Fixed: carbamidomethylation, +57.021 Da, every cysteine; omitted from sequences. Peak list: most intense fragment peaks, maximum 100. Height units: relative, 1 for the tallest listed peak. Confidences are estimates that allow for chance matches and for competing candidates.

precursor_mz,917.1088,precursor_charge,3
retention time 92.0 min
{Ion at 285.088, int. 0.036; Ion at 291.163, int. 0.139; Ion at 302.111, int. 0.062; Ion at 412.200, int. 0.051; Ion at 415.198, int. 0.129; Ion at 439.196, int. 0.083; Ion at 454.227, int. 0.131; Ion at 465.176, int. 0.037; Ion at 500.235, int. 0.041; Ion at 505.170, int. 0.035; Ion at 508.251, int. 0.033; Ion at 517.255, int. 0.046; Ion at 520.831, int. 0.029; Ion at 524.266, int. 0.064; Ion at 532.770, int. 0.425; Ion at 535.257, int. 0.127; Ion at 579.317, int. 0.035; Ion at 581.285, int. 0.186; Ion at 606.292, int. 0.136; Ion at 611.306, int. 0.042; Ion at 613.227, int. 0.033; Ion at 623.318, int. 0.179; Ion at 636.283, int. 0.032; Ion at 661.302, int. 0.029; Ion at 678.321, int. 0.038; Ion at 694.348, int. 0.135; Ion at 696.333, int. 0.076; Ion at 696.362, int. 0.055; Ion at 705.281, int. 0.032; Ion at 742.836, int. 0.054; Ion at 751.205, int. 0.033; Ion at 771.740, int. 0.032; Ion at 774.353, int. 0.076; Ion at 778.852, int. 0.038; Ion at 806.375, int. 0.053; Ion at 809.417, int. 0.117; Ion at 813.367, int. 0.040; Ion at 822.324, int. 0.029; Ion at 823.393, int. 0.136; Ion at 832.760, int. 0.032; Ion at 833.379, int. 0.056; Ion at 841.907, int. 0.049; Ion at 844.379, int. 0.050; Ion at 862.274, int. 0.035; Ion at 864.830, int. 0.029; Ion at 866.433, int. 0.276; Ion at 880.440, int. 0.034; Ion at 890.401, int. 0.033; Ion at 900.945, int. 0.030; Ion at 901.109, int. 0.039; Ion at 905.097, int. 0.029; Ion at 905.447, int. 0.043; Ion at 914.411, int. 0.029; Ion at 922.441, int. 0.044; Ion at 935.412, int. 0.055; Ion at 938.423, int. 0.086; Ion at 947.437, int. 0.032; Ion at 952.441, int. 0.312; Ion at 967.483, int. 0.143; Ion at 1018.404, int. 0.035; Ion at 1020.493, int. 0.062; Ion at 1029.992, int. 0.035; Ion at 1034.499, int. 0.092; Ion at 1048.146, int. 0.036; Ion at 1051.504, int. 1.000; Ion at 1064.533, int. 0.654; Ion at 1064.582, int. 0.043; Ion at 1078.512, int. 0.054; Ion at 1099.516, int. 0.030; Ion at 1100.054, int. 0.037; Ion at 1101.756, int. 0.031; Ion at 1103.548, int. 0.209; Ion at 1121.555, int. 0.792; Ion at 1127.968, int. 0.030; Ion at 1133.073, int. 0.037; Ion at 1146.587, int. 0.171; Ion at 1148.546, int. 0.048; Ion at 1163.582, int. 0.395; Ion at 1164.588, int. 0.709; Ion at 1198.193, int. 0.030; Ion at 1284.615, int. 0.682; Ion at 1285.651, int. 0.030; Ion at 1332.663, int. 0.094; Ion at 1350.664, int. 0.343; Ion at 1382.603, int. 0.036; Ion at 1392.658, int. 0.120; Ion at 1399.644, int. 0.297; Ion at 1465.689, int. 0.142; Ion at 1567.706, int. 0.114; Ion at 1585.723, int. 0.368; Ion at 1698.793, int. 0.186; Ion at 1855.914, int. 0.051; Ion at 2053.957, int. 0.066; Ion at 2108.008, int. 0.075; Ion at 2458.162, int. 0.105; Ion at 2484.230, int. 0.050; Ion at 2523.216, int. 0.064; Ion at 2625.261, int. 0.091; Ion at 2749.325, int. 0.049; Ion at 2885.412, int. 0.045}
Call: QYFIAAEEVIWDYGPTGINQYSGK
Reliability: 0.99
Calculated monoisotopic mass: 2748.3071 Da
Matched intensity: 72%
Bond coverage: 19 of 23
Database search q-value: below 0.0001
Measured neutral mass: 2748.305 Da
Ion assignments: 291.163 y3; 302.111 internal WD; 415.198 internal IWD; 439.196 b3; 454.227 y4; 465.176 internal WDY; 532.770 y10^2; 535.257 b4-17; 606.292 b5-17; 623.318 b5; 678.321 y6-18; 694.348 b6; 696.333 y6; 806.375 b7-17; 809.417 y7; 823.393 b7; 866.433 y8; 935.412 b8-17; 952.441 b8; 967.483 y9; 1051.504 b9; 1064.533 y10; 1099.516 y20^2; 1103.548 y11-18; 1121.555 y11; 1146.587 b10-18; 1164.588 b10; 1284.615 y12; 1332.663 b11-18; 1350.664 b11; 1382.603 y13-17; 1399.644 y13; 1465.689 b12; 1567.706 y14-18; 1585.723 y14; 1698.793 y15; 2458.162 y22

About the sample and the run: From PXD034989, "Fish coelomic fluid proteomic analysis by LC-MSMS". The peptides come from proteins digested with trypsin. These spectra were measured on timsTOF Pro.